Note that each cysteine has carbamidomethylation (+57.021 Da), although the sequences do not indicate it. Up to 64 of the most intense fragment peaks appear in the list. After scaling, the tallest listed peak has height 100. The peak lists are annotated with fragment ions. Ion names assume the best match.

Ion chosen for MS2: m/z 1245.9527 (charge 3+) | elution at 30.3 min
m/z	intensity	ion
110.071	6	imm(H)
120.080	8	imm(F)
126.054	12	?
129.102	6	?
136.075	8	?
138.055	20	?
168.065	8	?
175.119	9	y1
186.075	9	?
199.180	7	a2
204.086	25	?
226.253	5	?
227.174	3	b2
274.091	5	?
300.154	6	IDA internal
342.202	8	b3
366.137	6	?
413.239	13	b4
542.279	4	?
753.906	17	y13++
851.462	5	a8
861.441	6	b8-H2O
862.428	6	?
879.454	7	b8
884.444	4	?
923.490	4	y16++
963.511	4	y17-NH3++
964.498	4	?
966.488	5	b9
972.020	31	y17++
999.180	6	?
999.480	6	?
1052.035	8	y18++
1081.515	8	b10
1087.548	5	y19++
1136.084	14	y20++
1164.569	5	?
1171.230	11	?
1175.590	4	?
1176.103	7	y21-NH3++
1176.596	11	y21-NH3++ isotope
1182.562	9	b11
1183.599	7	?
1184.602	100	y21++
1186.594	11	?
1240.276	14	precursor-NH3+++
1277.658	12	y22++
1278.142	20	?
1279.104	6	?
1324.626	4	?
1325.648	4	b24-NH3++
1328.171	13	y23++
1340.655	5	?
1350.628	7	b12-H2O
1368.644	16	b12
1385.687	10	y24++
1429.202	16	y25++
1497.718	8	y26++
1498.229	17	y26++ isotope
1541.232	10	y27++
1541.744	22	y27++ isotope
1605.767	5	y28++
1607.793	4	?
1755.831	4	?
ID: LIDALESHSDTWPPACPPLEPARLEEITGFFAR 99%
PTMs: only the fixed ones
Calculated monoisotopic mass: 3734.8403 Da
Matched intensity: 68%
Bonds covered: 18 of 32

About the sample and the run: Proteins were proteolysed with trypsin. Instrument of acquisition: Orbitrap Exploris 480.